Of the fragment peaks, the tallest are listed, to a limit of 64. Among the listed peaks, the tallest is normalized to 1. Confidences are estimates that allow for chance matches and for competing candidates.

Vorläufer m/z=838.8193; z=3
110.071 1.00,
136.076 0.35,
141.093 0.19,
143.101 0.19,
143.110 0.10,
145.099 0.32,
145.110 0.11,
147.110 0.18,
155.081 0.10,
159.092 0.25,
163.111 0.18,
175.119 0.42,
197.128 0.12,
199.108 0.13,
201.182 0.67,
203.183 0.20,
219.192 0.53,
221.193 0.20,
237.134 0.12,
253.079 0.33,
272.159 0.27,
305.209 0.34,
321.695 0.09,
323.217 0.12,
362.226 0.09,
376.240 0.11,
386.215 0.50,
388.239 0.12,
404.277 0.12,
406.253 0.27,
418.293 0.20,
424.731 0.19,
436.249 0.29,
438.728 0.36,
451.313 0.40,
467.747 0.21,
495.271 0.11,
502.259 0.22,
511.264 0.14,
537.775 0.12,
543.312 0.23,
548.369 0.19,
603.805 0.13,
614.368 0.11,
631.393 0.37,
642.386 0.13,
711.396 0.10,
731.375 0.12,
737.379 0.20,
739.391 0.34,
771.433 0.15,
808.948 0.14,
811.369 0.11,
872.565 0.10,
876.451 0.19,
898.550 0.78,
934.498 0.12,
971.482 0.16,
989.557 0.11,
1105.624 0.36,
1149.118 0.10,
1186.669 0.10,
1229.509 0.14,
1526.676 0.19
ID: [iTRAQ8plex]-MTAEYAVNK[iTRAQ8plex]PGIPVFLR
Estimated probability: 0.90
Modifications: an iTRAQ 8-plex tag on the N-terminus and an iTRAQ 8-plex tag on K9; Precursor error: +2.8 ppm; Intensity explained: 19%; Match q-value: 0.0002; Order taken from the database: T2-E4, Y5-A6, V7-K9, P10-I12, P13-L16
Explained peaks: 136.076: Y immonium | 175.119: y1 | 436.249: b1 | 614.368: y5-17 | 631.393: y5 | 737.379: b4 | 808.948: b9(2+) | 898.550: y8 | 971.482: b6

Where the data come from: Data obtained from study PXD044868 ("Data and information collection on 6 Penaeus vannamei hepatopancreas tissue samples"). Sampled organism(s): Penaeus vannamei. Experimental condition: material: hepatopancreas; treatment: white spot syndrome virus infection; time: 12 h post infection. For digestion, trypsin was used. The instrument in this experiment was Q Exactive HF.